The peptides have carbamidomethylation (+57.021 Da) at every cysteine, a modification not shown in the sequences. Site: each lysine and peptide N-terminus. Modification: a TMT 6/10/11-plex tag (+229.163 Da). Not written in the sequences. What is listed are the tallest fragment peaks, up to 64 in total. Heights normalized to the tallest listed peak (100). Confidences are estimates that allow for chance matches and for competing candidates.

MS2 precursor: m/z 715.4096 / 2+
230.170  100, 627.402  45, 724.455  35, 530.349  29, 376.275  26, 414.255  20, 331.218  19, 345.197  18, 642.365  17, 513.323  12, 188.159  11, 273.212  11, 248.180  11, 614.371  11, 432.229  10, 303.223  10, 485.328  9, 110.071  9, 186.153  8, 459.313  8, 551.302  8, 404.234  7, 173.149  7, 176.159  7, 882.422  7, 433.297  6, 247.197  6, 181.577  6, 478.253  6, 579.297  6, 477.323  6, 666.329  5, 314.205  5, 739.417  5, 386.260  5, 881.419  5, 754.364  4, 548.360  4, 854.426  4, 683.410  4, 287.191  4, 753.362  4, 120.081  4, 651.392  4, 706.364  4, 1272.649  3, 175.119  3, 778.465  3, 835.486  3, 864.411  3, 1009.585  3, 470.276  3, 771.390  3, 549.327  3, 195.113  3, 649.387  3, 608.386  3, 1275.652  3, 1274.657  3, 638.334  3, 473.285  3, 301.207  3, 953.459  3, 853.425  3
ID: TM(+15.99)VEPPPGK (confidence 0.99)
Monoisotopic mass: 1428.8052 Da
Precursor error: -0.4 ppm
Explained intensity: 57%
Residues whose order the peaks leave open: V3-E4
Assigned peaks:
| m/z | ion |
|---|---|
| 230.170 | cleaved tag |
| 303.223 | a1+ |
| 314.205 | y4++ |
| 331.218 | b1+ |
| 376.275 | y1+ |
| 414.255 | b2-CH4SO+ |
| 433.297 | y2+ |
| 478.253 | b2+ |
| 513.323 | y3-NH3+ |
| 530.349 | y3+ |
| 549.327 | a3+ |
| 627.402 | y4+ |
| 642.365 | b4-CH4SO+ |
| 683.410 | precursor-CH4SO++ |
| 706.364 | b4+ |
| 724.455 | y5+ |
| 739.417 | b5-CH4SO+ |
| 835.486 | y6-H2O+ |
Looks chimeric with: DSFSSQATK (2+), giving b2+ 432.229, y2+ 477.323, y3+ 548.360, b3+ 579.297, b4+ 666.329, b5+ 753.362, b6+ 881.419

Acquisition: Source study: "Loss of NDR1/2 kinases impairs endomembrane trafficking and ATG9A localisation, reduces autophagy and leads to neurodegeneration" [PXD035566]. This sample is of Mus musculus origin. Sample details: strain: C57BL/6J background; material: hippocampus; time: postnatal day 20; extract: total proteome (phospho-enrichment flow-through), high-pH reversed-phase fraction; tmt mix: 5 control and 5 Ndr1/2 double knockout hippocampi; fraction: high-pH fraction 4. Enzyme: trypsin. The spectra come from Orbitrap Eclipse, and fragmentation was by HCD.